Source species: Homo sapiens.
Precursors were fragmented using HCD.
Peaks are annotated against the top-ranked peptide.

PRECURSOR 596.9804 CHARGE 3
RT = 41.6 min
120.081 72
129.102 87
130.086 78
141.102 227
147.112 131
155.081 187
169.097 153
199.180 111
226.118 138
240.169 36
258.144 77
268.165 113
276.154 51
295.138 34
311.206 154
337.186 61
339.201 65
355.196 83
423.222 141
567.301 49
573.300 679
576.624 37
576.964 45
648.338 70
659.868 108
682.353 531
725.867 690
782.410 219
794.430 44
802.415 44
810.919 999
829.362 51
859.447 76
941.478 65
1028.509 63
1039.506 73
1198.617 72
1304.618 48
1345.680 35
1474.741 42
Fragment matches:
147.112 y1
276.154 y2
423.222 y3
829.362 y7
1039.506 y9
682.353 y12^2
725.867 y13^2
782.410 y14^2
810.919 y15^2
859.447 y16^2
573.300 y16^3
169.097 b2
226.118 b3
339.201 b4
129.102 y1-H2O
130.086 y1-NH3
258.144 y2-H2O
1345.680 y12-H2O
141.102 a2
311.206 a4
155.081 PG internal
268.165 PGL internal
355.196 PGLS internal
120.081 imm(F)
Best match: APGLSPARPLFGSDFEK
Match probability: 99%
Close rivals: n/a
Formula: C82H125N21O24; Calculated mass: 1787.9206 Da; Precursor error: -0.7 ppm; Protein: Interferon regulatory factor 2-binding protein 1 (IRF2BP1, Q8IU81); Protein positions: 182-198; Species: Homo sapiens